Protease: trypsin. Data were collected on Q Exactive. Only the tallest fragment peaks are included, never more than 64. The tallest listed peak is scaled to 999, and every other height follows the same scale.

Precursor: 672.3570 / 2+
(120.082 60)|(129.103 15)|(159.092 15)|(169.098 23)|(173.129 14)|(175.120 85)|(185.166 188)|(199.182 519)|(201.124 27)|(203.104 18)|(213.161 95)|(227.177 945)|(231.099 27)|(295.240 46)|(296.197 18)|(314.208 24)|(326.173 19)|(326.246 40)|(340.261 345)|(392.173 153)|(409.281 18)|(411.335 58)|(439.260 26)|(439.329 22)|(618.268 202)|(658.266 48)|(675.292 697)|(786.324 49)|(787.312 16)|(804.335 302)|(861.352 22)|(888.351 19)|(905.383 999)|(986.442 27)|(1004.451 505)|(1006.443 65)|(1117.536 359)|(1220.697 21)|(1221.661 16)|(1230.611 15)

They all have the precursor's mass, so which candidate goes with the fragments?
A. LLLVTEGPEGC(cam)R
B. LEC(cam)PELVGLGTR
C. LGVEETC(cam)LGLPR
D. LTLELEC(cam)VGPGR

A.

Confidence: confident, 99%
Identified fragments: 173.13 -> internal VT-CO, 175.12 -> y1, 185.17 -> internal LV-CO, 199.18 -> a2, 201.12 -> internal VT, 203.10 -> internal TE-CO, 213.16 -> internal LV, 227.18 -> b2, 231.10 -> internal TE, 296.20 -> internal LVT-H2O, 314.21 -> internal LVT, 326.25 -> internal LLV, 340.26 -> b3, 392.17 -> y3, 411.34 -> a4, 439.33 -> b4, 618.27 -> y5, 658.27 -> y6-NH3, 675.29 -> y6, 786.32 -> y7-H2O, 787.31 -> y7-NH3, 804.34 -> y7, 888.35 -> y8-NH3, 905.38 -> y8, 986.44 -> y9-H2O, 1004.45 -> y9, 1117.54 -> y10, 1230.61 -> y11